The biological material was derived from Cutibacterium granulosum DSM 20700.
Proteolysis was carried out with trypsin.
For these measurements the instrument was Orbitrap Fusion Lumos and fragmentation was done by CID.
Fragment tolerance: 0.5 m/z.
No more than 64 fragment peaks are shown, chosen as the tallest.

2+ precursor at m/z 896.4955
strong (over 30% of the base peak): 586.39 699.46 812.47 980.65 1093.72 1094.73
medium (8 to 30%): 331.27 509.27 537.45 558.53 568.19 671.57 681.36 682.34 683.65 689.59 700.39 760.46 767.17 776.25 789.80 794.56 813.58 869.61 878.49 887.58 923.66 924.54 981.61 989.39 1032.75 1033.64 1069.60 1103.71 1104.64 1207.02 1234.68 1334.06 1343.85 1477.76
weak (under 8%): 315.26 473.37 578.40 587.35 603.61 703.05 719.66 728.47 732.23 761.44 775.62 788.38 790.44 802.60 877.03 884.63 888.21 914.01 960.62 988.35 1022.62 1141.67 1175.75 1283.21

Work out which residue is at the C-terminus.
Lysine [K].

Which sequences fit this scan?
ISFTHILGYAMVQALK (very strong)

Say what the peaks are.
331.27 = y3 | 558.53 = y5 | 586.39 = b5 | 587.35 = b5 M+1 | 671.57 = a6 or y6-18 | 681.36 = b6-18 | 689.59 = y6 | 699.46 = b6 | 700.39 = b6 M+1 | 760.46 = y7 | 761.44 = y7 M+1 | 767.17 = b14^2 | 794.56 = b7-18 | 812.47 = b7 | 813.58 = b7 M+1 | 869.61 = b8 | 887.58 = precursor-18^2 | 923.66 = y8 | 980.65 = y9 | 981.61 = y9 M+1 | 1032.75 = b9 | 1093.72 = y10 | 1094.73 = y10 M+1 | 1103.71 = b10 | 1104.64 = b10 M+1 | 1234.68 = b11 | 1343.85 = y12

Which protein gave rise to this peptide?
Alpha-ketoglutarate decarboxylase (kgd, U1F1W3), residues 193 to 208.